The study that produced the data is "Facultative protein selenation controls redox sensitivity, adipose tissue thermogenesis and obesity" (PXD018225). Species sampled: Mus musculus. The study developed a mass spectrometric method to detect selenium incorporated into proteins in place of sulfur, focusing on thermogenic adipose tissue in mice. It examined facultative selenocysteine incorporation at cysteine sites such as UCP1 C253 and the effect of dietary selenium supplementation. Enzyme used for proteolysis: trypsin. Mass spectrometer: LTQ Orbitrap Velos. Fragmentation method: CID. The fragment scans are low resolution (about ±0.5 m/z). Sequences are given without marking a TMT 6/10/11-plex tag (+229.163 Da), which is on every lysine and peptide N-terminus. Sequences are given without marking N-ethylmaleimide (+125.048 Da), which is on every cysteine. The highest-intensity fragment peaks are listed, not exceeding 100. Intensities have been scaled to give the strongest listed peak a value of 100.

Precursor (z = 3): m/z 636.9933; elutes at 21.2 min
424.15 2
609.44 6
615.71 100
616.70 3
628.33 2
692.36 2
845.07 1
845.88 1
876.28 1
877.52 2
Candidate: AEM[Oxidation]DAAVESCKR (confidence 60%)
Precursor neutral mass: 1907.958 Da
What each peak is:
ion	m/z
y(4)++	424.15
y(8)++	609.44
b(4)	692.36